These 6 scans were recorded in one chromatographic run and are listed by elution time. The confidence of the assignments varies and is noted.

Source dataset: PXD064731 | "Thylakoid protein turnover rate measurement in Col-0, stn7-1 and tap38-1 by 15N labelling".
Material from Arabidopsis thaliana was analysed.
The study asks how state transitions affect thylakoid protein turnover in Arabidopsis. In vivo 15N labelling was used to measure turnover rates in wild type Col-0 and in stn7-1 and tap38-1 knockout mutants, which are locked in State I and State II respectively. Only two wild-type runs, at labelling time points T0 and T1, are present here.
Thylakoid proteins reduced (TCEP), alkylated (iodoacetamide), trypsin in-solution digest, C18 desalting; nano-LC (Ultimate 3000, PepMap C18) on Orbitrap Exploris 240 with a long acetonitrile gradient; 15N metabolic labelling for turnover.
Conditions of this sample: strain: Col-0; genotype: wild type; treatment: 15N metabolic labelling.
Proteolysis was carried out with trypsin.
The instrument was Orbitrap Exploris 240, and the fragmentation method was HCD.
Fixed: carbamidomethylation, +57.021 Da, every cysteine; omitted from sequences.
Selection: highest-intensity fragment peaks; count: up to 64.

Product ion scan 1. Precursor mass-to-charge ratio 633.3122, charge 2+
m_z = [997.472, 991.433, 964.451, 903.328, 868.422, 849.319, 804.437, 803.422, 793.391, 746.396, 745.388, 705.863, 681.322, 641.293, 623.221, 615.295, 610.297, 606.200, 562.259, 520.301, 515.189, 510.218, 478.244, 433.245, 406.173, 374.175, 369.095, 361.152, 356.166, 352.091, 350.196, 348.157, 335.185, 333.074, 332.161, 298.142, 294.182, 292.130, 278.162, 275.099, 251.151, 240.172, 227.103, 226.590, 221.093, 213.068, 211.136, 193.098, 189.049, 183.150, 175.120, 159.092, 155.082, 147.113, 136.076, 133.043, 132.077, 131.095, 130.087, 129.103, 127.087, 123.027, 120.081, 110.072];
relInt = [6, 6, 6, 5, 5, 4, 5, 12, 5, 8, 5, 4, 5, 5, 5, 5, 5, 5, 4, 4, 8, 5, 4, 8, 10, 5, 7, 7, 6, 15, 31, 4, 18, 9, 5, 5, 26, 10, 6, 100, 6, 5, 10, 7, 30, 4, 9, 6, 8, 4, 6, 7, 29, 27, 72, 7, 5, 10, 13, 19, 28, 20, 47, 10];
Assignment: FGSGGGRGSDRGR [likely]
Fragment matches:
- y1, 175.120
- y7, 803.422
- b3, 292.130
- b5, 406.173
- imm F, 120.081

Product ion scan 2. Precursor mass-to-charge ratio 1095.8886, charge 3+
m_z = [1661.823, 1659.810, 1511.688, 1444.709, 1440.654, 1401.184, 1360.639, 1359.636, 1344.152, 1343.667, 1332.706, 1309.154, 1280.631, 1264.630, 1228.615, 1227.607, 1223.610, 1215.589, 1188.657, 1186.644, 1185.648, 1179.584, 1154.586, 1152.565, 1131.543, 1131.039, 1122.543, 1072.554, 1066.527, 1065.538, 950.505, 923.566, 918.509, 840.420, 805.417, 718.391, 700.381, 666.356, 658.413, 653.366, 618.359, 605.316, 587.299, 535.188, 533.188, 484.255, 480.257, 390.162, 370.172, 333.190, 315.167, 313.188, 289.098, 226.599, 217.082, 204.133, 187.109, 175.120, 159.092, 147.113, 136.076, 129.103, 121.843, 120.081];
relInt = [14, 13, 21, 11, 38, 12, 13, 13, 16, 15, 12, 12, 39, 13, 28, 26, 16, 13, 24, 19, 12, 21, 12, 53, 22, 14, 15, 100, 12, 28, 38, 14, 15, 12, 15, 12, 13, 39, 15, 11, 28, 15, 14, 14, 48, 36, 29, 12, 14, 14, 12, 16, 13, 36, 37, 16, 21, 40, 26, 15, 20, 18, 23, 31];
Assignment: VSVNSIAWAPHELGLSLACGASDGNISVFSAR [probable]
Modifications: only the fixed ones; Formula: C143H225N41O46S; Theoretical neutral mass: 3284.6248 Da; Mass error: +5.8 ppm; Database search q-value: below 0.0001; Protein's organism: Arabidopsis thaliana; Order not fixed by the main ion series: V1-S2, V3-I6, A7-A9, H11-L17, G24-I26, S27-V28, S30-A31
Fragment matches:
- y1, 175.120
- y3, 333.190
- y4, 480.257
- y6, 666.356
- y9, 950.505
- y10, 1065.538
- y11, 1152.565
- y12, 1223.610
- y13, 1280.631
- y14, 1440.654
- y15, 1511.688
- y22 2+, 1131.039
- y23 2+, 1179.584
- y26 2+, 1343.667
- b2, 187.109
- y22-NH3 2+, 1122.543
- b7-H2O, 653.366
- b8-NH3, 840.420
- b14-NH3, 1444.709
- int ACG, 289.098
- int NSI, 315.167
- imm F, 120.081
- imm W, 159.092
- y22 2+ isotope, 1131.543

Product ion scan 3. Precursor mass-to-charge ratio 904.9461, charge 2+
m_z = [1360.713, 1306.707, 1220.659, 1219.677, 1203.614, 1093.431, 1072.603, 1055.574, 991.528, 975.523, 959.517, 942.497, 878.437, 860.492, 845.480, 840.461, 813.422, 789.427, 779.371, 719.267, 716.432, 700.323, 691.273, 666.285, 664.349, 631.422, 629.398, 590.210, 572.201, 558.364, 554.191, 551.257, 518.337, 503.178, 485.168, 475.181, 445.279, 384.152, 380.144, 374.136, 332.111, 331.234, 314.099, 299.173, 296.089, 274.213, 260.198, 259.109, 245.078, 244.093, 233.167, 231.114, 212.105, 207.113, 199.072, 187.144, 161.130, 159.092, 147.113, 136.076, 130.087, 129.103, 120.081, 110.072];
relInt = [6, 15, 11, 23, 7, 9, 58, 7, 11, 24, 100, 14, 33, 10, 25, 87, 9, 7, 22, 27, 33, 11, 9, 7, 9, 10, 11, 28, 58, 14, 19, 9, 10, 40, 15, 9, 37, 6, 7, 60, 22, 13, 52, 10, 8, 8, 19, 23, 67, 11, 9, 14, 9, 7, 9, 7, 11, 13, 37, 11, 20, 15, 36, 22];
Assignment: (pyro)-QFDESFINESAINAIK [confident]
Modifications: cyclisation to pyroglutamate on the N-terminus; Formula: C81H121N19O28; Theoretical neutral mass: 1807.8628 Da; Mass error: +8.2 ppm; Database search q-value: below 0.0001; Order not fixed by the main ion series: Q1-F2
Fragment matches:
- y1, 147.113
- y2, 260.198
- y3, 331.234
- y4, 445.279
- y5, 558.364
- y6, 629.398
- y7, 716.432
- y8, 845.480
- y9, 959.517
- y10, 1072.603
- y11, 1219.677
- y12, 1306.707
- b2, 259.109
- b3, 374.136
- b4, 503.178
- b5, 590.210
- y1-H2O, 129.103
- y1-NH3, 130.087
- y9-NH3, 942.497
- y10-NH3, 1055.574
- b4-H2O, 485.168
- b5-H2O, 572.201
- b6-H2O, 719.267
- a2, 231.114
- a4, 475.181
- int NE, 244.093
- int DE, 245.078
- int AIN, 299.173
- int DES-H2O, 314.099
- int DES, 332.111
- imm F, 120.081

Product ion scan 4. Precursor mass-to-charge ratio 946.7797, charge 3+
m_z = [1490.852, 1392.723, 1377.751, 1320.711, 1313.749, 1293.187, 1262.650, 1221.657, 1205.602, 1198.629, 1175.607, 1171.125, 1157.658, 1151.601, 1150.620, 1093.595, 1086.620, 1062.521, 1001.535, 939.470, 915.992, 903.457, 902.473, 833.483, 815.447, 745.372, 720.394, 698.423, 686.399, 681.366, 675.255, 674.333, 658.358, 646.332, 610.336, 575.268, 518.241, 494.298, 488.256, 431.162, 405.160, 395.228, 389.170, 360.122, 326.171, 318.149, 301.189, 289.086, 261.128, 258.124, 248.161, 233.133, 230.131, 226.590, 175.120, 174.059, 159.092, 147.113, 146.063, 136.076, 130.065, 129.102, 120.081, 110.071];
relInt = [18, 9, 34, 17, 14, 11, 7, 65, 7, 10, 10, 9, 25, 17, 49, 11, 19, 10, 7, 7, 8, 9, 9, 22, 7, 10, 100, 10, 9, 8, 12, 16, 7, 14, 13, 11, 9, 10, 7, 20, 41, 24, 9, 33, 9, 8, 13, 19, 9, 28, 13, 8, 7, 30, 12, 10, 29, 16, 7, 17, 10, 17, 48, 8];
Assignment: (ac)-MDAACSTQLIDGDGVFNVSGVDHFIK [probable]
Modifications: acetylation on the N-terminus; Formula: C122H188N32O42S2; Theoretical neutral mass: 2837.3000 Da; Mass error: +6.1 ppm; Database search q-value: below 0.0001; Order not fixed by the main ion series: C5-G14, F16-N17, G20-I25
Fragment matches:
- y1, 147.113
- y7, 815.447
- y8, 902.473
- y9, 1001.535
- y11, 1262.650
- y12 2+, 681.366
- b1, 174.059
- b2, 289.086
- b3, 360.122
- b4, 431.162
- y1-H2O, 129.102
- a1, 146.063
- imm H, 110.071
- imm F, 120.081

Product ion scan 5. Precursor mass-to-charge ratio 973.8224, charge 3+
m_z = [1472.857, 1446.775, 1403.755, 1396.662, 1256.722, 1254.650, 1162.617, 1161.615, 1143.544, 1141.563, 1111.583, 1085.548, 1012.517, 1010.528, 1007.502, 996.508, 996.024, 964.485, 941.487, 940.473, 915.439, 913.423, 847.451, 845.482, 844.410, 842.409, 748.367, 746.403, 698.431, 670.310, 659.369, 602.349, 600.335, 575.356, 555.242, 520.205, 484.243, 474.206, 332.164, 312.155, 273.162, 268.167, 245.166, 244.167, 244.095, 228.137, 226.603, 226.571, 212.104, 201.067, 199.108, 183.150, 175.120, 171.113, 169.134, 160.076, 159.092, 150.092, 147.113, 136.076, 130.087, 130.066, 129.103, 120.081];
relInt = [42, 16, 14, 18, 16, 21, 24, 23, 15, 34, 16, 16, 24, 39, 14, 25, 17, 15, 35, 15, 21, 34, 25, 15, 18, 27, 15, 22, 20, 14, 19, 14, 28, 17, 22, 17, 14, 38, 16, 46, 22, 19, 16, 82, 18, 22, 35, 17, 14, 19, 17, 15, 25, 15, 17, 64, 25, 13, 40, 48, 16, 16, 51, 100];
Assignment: ENPVDPNFPLSADVAVIMYTSGSTGLPK [probable]
Modifications: none; Formula: C130H203N31O43S; Theoretical neutral mass: 2918.4372 Da; Mass error: +2.8 ppm; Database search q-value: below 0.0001; Order not fixed by the main ion series: E1-N2, P3-D5, P6-D13, V14-V16, S23-L26
Fragment matches:
- y1, 147.113
- y2, 244.167
- y6, 602.349
- y7, 659.369
- y8, 746.403
- y9, 847.451
- y10, 1010.528
- y11, 1141.563
- y12, 1254.650
- b2, 244.095
- b5, 555.242
- b13, 1396.662
- y1-H2O, 129.103
- y1-NH3, 130.087
- int GLP, 268.167
- int PVD, 312.155
- int PLSAD, 484.243
- imm F, 120.081
- imm Y, 136.076

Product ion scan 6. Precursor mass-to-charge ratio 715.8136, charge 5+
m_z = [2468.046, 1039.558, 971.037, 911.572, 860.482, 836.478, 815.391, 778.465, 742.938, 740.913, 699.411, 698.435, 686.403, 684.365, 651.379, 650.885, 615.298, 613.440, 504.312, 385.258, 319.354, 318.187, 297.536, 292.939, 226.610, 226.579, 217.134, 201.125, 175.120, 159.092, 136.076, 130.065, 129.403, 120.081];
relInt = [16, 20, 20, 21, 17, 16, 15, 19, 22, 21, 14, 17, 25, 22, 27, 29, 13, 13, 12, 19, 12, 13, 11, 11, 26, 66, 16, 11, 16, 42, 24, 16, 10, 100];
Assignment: TPLPYIIIFGM(ox)STPFVILAIAFANGWIKVPIR [possible]
Fragment matches:
- y1, 175.120
- y3, 385.258
- y11 2+, 650.885
- y12 2+, 686.403
- y14 2+, 778.465
- b8, 911.572
- imm F, 120.081
- imm Y, 136.076
- imm W, 159.092